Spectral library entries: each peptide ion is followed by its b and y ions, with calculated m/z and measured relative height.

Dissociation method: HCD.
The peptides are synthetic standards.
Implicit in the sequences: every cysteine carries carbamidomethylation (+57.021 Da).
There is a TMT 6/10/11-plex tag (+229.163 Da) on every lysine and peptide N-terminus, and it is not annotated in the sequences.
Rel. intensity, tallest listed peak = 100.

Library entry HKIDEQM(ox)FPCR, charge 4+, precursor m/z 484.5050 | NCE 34
432.202 [100] = y3+
605.353 [59] = b6++
476.803 [55] = b4++
541.324 [44] = b5++
579.271 [31] = y4+
403.905 [28] = b6+++
318.204 [19] = b4+++
419.289 [19] = b3++
362.747 [18] = b2++
678.871 [16] = b7++
361.218 [12] = b5+++
175.119 [11] = y1+
216.605 [10] = y3++
452.916 [9] = b7+++
367.229 [8] = b1+
335.150 [7] = y2+
726.306 [7] = y5+
184.118 [3] = b1++
290.139 [2] = y4++
242.167 [1] = b2+++

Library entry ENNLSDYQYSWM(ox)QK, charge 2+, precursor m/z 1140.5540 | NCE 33
902.442 [100] = b6+
376.276 [52] = y1+
504.334 [39] = y2+
700.383 [39] = b4+
587.299 [36] = b3+
359.213 [34] = b1+
473.256 [23] = b2+
787.415 [23] = b5+
1193.564 [23] = b8+
1065.505 [20] = b7+
651.370 [11] = y3+
924.481 [11] = y5+
1356.627 [11] = b9+
904.430 [8] = y12++
1087.544 [8] = y6+
837.449 [7] = y4+
1378.666 [7] = y8+
1443.659 [7] = b10+
1215.603 [2] = y7+
1580.725 [2] = y10+
1629.738 [2] = b11+

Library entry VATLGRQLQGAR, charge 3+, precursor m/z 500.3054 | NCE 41
175.119 [100] = y1+
501.323 [36] = b3+
400.276 [26] = b2+
431.236 [19] = y4+
544.320 [18] = y5+
414.269 [15] = b6++
627.380 [15] = b10++
303.178 [14] = y3+
329.239 [13] = b1+
478.298 [13] = b7++
585.839 [13] = y11++
662.899 [13] = b11++
614.407 [12] = b4+
598.869 [8] = b9++
534.840 [7] = b8++
246.156 [3] = y2+
885.501 [3] = y8+
443.254 [2] = y8++

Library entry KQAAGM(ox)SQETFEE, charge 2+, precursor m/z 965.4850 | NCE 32
703.379 [100] = b9++
753.903 [86] = b10++
891.958 [37] = b12++
638.858 [35] = b8++
827.437 [25] = b11++
857.561 [24] = b4+
587.428 [22] = b1+
715.487 [18] = b2+
574.829 [13] = b7++
531.312 [12] = b6++
914.582 [12] = b5+
786.524 [10] = b3+
424.171 [8] = y3+
1061.618 [7] = b6+
525.219 [4] = y4+
1148.650 [4] = b7+
1276.708 [4] = b8+
1405.751 [3] = b9+
148.060 [2] = y1+
654.262 [2] = y5+
782.320 [2] = y6+

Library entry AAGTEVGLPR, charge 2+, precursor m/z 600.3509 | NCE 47
659.356 [100] = b5+
272.172 [94] = y2+
301.207 [86] = b1+
175.119 [80] = y1+
815.446 [37] = b7+
372.244 [35] = b2+
530.314 [35] = b4+
541.346 [33] = y5+
429.266 [29] = b3+
758.425 [20] = b6+
442.277 [16] = y4+
385.256 [8] = y3+
899.495 [8] = y9+
771.436 [6] = y7+
828.457 [6] = y8+
271.176 [4] = y5++
670.388 [4] = y6+